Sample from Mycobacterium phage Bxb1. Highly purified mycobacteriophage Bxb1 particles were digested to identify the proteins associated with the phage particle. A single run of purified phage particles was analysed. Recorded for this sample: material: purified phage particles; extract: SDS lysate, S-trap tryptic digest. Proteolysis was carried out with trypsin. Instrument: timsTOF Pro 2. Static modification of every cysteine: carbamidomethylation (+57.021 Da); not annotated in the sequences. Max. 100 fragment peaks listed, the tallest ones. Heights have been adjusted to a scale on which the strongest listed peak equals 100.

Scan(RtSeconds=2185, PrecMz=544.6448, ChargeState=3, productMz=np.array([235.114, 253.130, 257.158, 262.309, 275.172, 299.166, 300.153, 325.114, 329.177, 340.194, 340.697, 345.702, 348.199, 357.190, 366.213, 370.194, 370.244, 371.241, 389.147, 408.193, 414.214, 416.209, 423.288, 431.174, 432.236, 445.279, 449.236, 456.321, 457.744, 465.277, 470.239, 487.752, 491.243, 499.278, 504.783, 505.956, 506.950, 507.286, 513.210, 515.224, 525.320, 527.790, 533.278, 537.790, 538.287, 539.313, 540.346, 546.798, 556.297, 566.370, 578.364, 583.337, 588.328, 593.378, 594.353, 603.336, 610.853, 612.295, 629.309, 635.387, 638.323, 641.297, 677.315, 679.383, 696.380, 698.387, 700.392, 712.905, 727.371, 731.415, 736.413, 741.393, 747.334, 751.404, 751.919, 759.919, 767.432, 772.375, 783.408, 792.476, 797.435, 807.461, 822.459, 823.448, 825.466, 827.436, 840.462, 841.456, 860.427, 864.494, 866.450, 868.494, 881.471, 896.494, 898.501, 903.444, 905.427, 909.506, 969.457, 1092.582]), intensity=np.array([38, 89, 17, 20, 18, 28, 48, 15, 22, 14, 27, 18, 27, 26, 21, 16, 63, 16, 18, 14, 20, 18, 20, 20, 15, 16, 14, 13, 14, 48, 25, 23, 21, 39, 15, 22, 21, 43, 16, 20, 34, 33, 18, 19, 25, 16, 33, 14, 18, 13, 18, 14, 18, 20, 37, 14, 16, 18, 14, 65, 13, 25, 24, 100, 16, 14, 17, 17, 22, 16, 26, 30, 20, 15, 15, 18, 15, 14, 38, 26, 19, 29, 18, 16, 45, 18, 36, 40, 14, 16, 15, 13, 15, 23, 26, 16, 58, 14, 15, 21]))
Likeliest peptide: VAQKIPMGATGIVIPH, high
PTMs: none | Molecular formula: C74H126N20O19S | Precursor mass error: -6.3 ppm | Bond coverage: 12 of 15 | Source protein: Major capsid protein (14, Q9B0A7) | Protein's organism: Mycobacterium phage | Cleavage: one end was not made by the enzyme | Residues whose order the peaks leave open: V1-A2, P6-M7, P15-H16
Explained peaks: [(253.130, "y(2)"), (366.213, "y(3)"), (465.277, "y(4)"), (578.364, "y(5)"), (635.387, "y(6)"), (807.461, "y(8)"), (864.494, "y(9)"), (1092.582, "y(11)"), (546.798, "y(11)^2"), (603.336, "y(12)^2"), (731.415, "y(14)^2"), (299.166, "b(3)"), (540.346, "b(5)"), (825.466, "b(8)"), (896.494, "b(9)"), (499.278, "b(10)^2"), (527.790, "b(11)^2"), (537.790, "y(11)-18^2"), (751.404, "b(7)-17"), (370.244, "int QKI"), (515.224, "int PMGATG"), (538.287, "y(11)-18^2+i")]